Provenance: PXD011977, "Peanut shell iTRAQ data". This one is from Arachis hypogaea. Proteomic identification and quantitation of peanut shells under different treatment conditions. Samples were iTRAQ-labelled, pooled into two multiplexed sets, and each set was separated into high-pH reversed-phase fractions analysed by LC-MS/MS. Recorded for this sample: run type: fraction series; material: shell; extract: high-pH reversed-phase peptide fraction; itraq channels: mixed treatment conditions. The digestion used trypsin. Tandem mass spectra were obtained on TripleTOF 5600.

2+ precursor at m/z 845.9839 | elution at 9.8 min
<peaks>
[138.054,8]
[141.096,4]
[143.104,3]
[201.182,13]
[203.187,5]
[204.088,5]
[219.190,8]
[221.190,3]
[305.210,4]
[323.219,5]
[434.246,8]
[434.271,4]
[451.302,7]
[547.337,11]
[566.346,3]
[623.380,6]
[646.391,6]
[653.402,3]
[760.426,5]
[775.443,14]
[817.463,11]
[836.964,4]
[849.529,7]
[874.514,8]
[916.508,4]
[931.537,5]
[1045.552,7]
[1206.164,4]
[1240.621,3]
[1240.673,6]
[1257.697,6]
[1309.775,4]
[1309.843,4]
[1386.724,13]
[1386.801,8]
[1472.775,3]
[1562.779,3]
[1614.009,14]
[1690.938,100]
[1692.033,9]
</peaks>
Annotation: 775.44 -> b4, 547.34 -> b2, 434.25 -> b1, 874.51 -> b5, 1045.55 -> y7, 1257.70 -> y9, 1240.67 -> y9-NH3, 760.43 -> y4, 931.54 -> b6, 836.96 -> parent-H2O++, 916.51 -> y6, 305.21 -> whole tag, 566.35 -> y2, 1240.62 -> b9
Proposed sequence: [iTRAQ8plex]-ELVEVGHGDK[iTRAQ8plex]
Reliability: 0.99
Formula: C60[13C]14H123N19[15N]2O23
Precursor error: +1.3 ppm
Share of listed intensity explained: 25%